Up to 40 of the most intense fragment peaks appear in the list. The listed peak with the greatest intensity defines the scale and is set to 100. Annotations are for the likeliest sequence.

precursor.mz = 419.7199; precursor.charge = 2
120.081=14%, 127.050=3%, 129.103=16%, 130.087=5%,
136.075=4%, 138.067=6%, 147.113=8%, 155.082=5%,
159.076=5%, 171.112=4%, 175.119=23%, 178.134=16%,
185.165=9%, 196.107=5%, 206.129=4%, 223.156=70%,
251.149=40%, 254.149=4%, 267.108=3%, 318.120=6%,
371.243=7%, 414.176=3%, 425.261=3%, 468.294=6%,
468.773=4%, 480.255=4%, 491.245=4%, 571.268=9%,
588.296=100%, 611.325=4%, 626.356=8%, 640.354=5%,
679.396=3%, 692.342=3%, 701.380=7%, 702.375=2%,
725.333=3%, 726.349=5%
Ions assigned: y1 +R 175.119, y4 +GVC[Carbamidomethyl] 491.245, y5 +P 588.296, y6 +L 701.380, b2 +HL 251.149, y2-NH3 318.120, y5-NH3 571.268, a2 223.156, internal PG 155.082, internal PGV 254.149
Call: HLPGVC[Carbamidomethyl]R
P(correct): 0.98
Other possibilities: none found
Modifications: carbamidomethylation on C6; Formula: C35H59N13O9S; Calculated monoisotopic mass: 837.4279 Da; Mass error: -3.2 ppm; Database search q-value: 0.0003; From protein: Serine/threonine-protein phosphatase PGAM5, mitochondrial (Pgam5, Q562B5); Location: 162-168; Measured neutral mass: 837.425 Da; Stretches of unproven order: G4-C6

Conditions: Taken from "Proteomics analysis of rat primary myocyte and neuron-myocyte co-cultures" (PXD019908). Sample: Rattus norvegicus. The sample: material: neonatal cardiomyocyte and sympathetic neuron co-culture cells; treatment: co-culture with sympathetic stellate neurons. Digestion of the proteins employed trypsin. Analysis was carried out on Q Exactive.